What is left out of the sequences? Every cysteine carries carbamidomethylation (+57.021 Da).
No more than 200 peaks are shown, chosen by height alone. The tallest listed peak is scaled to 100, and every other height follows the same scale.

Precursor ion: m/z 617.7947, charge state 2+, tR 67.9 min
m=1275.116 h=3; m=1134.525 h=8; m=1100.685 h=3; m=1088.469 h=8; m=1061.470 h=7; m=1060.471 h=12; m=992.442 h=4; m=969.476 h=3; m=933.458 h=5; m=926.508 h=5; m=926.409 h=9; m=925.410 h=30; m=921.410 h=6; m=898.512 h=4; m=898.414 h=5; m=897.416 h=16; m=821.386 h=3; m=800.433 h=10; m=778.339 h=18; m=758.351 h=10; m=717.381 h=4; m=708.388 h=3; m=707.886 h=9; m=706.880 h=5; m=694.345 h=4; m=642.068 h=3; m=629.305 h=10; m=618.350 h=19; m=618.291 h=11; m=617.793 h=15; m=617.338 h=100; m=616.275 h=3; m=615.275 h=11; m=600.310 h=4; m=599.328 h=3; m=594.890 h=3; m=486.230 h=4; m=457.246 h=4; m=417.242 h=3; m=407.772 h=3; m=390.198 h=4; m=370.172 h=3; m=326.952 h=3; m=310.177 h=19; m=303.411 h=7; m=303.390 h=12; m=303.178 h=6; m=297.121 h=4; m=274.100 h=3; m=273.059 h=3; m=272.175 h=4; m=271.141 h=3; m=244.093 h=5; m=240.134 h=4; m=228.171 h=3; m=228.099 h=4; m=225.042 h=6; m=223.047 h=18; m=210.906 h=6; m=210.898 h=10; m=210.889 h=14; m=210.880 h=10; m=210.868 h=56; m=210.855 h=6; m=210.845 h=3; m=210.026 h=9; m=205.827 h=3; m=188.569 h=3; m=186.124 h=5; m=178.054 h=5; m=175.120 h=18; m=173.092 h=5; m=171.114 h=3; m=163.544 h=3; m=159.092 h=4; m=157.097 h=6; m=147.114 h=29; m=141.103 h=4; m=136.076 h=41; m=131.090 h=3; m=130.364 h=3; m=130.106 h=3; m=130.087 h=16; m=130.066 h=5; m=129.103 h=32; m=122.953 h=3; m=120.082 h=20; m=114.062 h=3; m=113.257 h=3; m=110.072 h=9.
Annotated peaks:
- immonium F, 120.082
- y1-H2O+, 129.103
- y1-NH3+, 130.087
- y1-H2O+ isotope, 130.106
- y1-NH3+ isotope, 131.090
- immonium Y, 136.076
- y1+, 147.114
- y2+, 310.177
- y3+, 457.246
- b4+, 486.230
- b5+, 615.275
- b5+ isotope, 616.275
- precursor++, 617.793
- precursor++ isotope, 618.291
- b6+, 778.339
- a7+, 897.416
- a7+ isotope, 898.414
- b7+, 925.410
- b7+ isotope, 926.409
- a8+, 1060.471
- a8+ isotope, 1061.470
- b8+, 1088.469
Assignment: AREEEYFYK 0.99
Modifications: none
Molecular formula: C57H79N13O18
Theoretical neutral mass: 1233.5666 Da
Matched intensity: 37%
Backbone bonds with an ion: 5 of 8
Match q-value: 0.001
Observed mass: 1233.575 Da
Termini: one end was not made by the enzyme
Residues the ladder does not order: A1-E4

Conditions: Organism of origin: Drosophila melanogaster. Proteins were subjected to digestion with trypsin. The data were collected using HCD fragmentation.